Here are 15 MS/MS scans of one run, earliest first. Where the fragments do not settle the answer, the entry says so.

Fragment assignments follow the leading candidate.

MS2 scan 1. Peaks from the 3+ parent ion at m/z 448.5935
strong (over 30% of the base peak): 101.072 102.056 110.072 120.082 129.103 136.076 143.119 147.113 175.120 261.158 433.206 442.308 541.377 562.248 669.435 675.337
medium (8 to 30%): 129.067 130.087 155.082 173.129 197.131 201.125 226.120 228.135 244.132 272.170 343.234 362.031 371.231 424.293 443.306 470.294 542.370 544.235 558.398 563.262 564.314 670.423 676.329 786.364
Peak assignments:
- 101.072: Q immonium
- 102.056: E immonium
- 129.103: y1-H2O
- 130.087: y1-NH3
- 147.113: y1
- 173.129: int TV-CO
- 201.125: int TV
- 228.135: int VQ
- 244.132: y2-NH3
- 261.158: y2
- 343.234: b3
- 424.293: b4-H2O
- 433.206: y4
- 442.308: b4
- 541.377: b5
- 544.235: y5-H2O
- 562.248: y5
- 669.435: b6
- 675.337: y6
- 786.364: y7-NH3
Possible peptides:
1) VK[Methyl]TVVQLEGDNK (0.85)
2) another sequence or form (0.15)
Elemental formula: C58H102N16O20 | Bond coverage: 8 of 11 | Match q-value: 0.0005

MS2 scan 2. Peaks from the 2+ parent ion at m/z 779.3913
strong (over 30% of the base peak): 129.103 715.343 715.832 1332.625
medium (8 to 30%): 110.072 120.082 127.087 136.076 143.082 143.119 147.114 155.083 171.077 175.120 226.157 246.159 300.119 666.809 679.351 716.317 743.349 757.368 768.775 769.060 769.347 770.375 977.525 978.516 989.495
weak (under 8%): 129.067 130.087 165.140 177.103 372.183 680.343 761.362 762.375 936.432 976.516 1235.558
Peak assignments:
- 175.120: y1
- 226.157: b2
- 246.159: y2
- 666.809: y11(2+)
- 715.343: y12(2+)
- 770.375: parent-H2O(2+)
- 989.495: y8
- 1235.558: y10
- 1332.625: y11
Possible peptides:
1) KPPMDEK[Formyl]SLEEAR (0.70)
2) KPPMDEKS[Formyl]LEEAR (0.10)
3) another sequence or form (0.20)
Positional isomers that this scan does not fully resolve.

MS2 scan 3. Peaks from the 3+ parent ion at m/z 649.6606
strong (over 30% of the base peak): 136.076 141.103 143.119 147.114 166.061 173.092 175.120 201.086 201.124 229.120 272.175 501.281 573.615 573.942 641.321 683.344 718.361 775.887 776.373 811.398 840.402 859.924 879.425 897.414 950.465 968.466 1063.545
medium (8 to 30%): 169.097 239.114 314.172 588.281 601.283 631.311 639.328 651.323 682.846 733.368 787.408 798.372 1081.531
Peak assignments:
- 175.120: y1
- 201.124: a2
- 229.120: b2
- 501.281: y5
- 573.615: y17(3+)
- 639.328: y12(2+)
- 682.846: y13(2+)
- 683.344: y13(2+) isotope
- 718.361: y14(2+)
- 775.887: y15(2+)
- 811.398: y16(2+)
- 859.924: y17(2+)
- 1081.531: b11-H2O
Possible peptides:
1) VEPADASGTEK[Methyl]AFEPATGR (0.20)
2) VEPADASGTE[Methyl]KAFEPATGR (0.10)
3) VEPADASGTEKAFE[Methyl]PATGR (0.10)
4) another sequence or form (0.60)
Positional isomers that this scan does not fully resolve.

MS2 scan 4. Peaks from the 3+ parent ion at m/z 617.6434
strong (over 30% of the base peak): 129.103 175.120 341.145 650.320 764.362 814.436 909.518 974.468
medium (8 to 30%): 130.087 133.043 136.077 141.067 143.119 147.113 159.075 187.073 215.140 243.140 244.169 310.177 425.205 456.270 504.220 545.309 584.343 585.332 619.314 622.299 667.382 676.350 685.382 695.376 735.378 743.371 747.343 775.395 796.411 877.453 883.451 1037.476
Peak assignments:
- 129.103: y1-H2O
- 130.087: y1-NH3
- 133.043: C(cam) immonium
- 136.077: Y immonium
- 147.113: y1
- 310.177: y2
- 341.145: int PQD
- 425.205: y3
- 584.343: b6
- 650.320: y5
- 667.382: b7-H2O
- 747.343: y6-NH3
- 764.362: y6
- 814.436: b8
- 877.453: y7
- 974.468: b9
- 1037.476: y8
Possible peptides:
1) AK[Methyl]ELGATEC[Carbamidomethyl]INPQDYK (0.60)
2) AKE[Methyl]LGATEC[Carbamidomethyl]INPQDYK (0.20)
3) another sequence or form (0.20)
Positional isomers that this scan does not fully resolve.

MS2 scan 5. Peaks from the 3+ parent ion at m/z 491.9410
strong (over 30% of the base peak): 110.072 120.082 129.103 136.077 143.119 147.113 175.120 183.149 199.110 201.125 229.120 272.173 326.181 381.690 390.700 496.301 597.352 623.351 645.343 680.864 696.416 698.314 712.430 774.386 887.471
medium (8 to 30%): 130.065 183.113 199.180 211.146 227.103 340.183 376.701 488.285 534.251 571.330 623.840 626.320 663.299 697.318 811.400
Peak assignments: none
Possible peptides: none found

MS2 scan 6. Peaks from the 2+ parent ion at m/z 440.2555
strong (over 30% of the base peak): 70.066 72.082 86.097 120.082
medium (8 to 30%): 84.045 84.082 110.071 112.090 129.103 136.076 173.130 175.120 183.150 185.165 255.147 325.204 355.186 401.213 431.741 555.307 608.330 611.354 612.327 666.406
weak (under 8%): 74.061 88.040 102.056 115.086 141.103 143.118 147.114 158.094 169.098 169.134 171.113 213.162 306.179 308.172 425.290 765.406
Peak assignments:
- 70.066: P immonium
- 141.103: a2
- 158.094: y1-NH3
- 169.098: b2
- 175.120: y1
- 255.147: y2-NH3
- 308.172: b3-NH3
- 431.741: parent-NH3(2+)
- 555.307: y4
- 608.330: b5
Possible peptides:
1) PARPWPR (0.95)
Elemental formula: C41H62N14O8 | Bond coverage: 4 of 6 | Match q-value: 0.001 | Specificity: one end was not made by the enzyme

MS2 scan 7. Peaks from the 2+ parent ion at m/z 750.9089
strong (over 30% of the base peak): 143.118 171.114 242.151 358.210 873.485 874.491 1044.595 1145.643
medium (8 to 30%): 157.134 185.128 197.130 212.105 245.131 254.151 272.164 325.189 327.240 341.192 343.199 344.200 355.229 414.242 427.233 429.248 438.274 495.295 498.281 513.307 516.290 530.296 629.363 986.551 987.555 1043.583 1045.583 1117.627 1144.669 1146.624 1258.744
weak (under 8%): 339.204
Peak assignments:
- 143.118: y1-H2O
- 1117.627: y9
Possible peptides:
1) APNTPDILEIEFK[Methyl] (0.20)
2) APNTPDILEIE[Methyl]FK (0.05)
3) APNTPDILE[Methyl]IEFK (0.05)
4) another sequence or form (0.70)
Positional isomers that this scan does not fully resolve.

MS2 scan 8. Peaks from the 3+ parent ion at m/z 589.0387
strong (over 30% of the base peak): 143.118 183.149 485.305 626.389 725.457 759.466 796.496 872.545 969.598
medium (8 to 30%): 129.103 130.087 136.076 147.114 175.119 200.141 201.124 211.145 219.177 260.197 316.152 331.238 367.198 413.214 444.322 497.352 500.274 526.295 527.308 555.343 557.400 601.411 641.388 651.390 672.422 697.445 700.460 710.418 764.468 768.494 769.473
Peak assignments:
- 129.103: y1-H2O
- 130.087: y1-NH3
- 143.118: a2
- 147.114: y1
- 183.149: int PI-CO
- 201.124: int IS
- 211.145: int PI
- 260.197: y2
- 316.152: int ISD
- 331.238: y3
- 444.322: y4
- 485.305: y9(2+)
- 497.352: b5
- 557.400: y5
- 626.389: b6
- 672.422: y6
- 725.457: b7
- 759.466: y7
- 796.496: b8
- 872.545: y8
- 969.598: y9
Possible peptides:
1) VAAK[Methyl]LEVAPISDIIAIK (0.80)
2) VAAKLE[Methyl]VAPISDIIAIK (0.10)
3) another sequence or form (0.10)
Positional isomers that this scan does not fully resolve.

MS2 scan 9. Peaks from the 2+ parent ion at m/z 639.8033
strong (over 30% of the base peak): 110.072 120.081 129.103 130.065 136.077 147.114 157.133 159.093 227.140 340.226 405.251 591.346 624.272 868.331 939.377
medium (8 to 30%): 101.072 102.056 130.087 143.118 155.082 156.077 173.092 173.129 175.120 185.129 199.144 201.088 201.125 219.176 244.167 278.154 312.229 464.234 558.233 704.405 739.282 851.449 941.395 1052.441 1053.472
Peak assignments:
- 102.056: E immonium
- 129.103: y1-H2O
- 130.087: y1-NH3
- 147.114: y1
- 157.133: int LA-CO
- 159.093: W immonium
- 173.092: int AE-CO
- 185.129: int LA
- 199.144: a2
- 201.088: int AE
- 227.140: b2
- 278.154: y2
- 312.229: a3
- 340.226: b3
- 464.234: y3
- 624.272: y4
- 739.282: y5
- 868.331: y6
- 939.377: y7
- 1052.441: y8
Possible peptides:
1) [Formyl]-VVLAEDC[Carbamidomethyl]WMK (0.90)
Elemental formula: C56H87N13O17S2 | Bond coverage: 8 of 9 | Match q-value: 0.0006

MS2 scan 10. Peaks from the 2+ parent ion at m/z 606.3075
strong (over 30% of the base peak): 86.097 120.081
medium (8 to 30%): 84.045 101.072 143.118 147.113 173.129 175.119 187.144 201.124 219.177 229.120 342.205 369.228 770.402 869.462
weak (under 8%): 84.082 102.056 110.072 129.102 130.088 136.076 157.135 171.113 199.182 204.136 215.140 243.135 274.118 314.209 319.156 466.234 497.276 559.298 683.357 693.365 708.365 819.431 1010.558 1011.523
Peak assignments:
- 84.045: E-H2O immonium
- 84.082: K-NH3 immonium
- 86.097: L/I immonium
- 101.072: Q immonium
- 102.056: E immonium
- 120.081: F immonium
- 129.102: y1-H2O
- 130.088: y1-NH3
- 147.113: y1
- 201.124: a2
- 215.140: int EI-CO
- 229.120: b2
- 243.135: int EI
- 319.156: y2
- 466.234: y3
- 708.365: y5
Possible peptides:
1) DIFQEIFD[Carbamidomethyl]K (0.70)
2) another sequence or form (0.30)

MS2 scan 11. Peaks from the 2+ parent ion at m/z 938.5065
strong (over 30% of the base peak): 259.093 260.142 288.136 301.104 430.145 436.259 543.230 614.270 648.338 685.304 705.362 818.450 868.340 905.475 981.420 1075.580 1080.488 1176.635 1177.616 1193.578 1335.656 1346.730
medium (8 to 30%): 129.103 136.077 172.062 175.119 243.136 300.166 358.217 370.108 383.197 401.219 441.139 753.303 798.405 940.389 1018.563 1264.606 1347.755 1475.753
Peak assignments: none
Possible peptides: not identified

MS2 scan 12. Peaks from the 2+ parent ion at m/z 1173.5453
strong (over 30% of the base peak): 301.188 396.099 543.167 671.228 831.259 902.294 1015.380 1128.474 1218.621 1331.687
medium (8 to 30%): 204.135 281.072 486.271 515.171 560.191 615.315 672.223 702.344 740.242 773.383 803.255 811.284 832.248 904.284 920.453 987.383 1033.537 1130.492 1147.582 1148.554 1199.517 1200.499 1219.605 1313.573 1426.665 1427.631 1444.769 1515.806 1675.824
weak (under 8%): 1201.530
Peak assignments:
- 204.135: y2
- 281.072: b2
- 301.188: y3
- 396.099: b3
- 486.271: y5
- 515.171: a4
- 543.167: b4
- 615.315: y6
- 671.228: b5
- 702.344: y7
- 773.383: y8
- 831.259: b6
- 902.294: b7
- 920.453: y9
- 987.383: a8
- 1015.380: b8
- 1033.537: y10
- 1128.474: b9
- 1147.582: y11
- 1199.517: b10
- 1218.621: y12
- 1331.687: y13
- 1444.769: y14
- 1515.806: y15
Possible peptides:
1) C[Pyro-carbamidomethyl]HDFQC[Carbamidomethyl]ALLANLFASEGQPGK (0.75)
2) another sequence or form (0.25)

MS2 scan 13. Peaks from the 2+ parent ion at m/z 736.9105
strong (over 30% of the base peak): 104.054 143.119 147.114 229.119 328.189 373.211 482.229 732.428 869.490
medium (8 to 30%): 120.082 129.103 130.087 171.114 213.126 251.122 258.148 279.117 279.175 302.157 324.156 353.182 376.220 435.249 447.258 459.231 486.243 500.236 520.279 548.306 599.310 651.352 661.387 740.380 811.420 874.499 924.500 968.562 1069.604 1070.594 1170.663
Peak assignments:
- 120.082: F immonium
- 129.103: y1-H2O
- 130.087: y1-NH3
- 147.114: y1
- 213.126: b2
- 258.148: y2-H2O
- 353.182: b4-H2O
- 373.211: y3
- 482.229: b5-H2O
- 500.236: b5
- 520.279: y4
- 599.310: b6
- 874.499: y7
Possible peptides:
1) [Formyl]-ALGTEVIQLFPEK (0.90)
Elemental formula: C68H109N15O21 | Bond coverage: 6 of 12 | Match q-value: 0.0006

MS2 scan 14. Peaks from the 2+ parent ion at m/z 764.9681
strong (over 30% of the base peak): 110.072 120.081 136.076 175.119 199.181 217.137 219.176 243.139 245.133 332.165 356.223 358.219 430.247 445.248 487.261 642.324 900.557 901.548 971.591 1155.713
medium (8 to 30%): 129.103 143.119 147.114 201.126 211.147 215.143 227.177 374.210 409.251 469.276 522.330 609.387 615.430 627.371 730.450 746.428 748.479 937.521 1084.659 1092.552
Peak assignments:
- 175.119: y1
- 199.181: a2
- 227.177: b2
- 332.165: int LM[Oxidation]A
- 374.210: b3
- 445.248: b4
- 615.430: y5
- 730.450: y6
- 900.557: y8
- 971.591: y9
- 1084.659: y10
- 1155.713: y11
Possible peptides:
1) LLM[Oxidation]ALAGIDTLLIR (0.99)
Elemental formula: C69H125N17O19S | Bond coverage: 8 of 13 | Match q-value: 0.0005 | Specificity: one end was not made by the enzyme

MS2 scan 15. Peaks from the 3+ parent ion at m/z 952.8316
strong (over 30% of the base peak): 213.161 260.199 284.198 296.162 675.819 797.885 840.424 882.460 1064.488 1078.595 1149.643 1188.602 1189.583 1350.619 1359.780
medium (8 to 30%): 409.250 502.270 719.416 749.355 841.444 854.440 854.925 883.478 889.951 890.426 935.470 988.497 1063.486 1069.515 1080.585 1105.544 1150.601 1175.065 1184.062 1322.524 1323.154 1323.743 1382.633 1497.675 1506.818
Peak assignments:
- 213.161: b2
- 260.199: y2
- 284.198: b3
- 502.270: int PVYAA
- 719.416: y7
- 882.460: y8
- 1078.595: y10
- 1149.643: y11
- 1350.619: b13
- 1359.780: y13
- 1497.675: b14
- 1506.818: y14
Possible peptides:
1) IVAFADAAVEPIDFPIAPVYAASMVLK and a calcium ion in place of two protons (+37.947 Da), position not fixed by the fragments (0.40)
2) another sequence or form (0.60)

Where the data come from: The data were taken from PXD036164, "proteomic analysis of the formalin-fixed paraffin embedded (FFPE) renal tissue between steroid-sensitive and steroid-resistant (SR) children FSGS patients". The analysed material came from Homo sapiens. The sample: material: kidney biopsy, formalin-fixed paraffin-embedded; clinical group: focal segmental glomerulosclerosis (children). Protease for the digest: trypsin. Mass spectrometer: Q Exactive HF. Fragmentation method: HCD.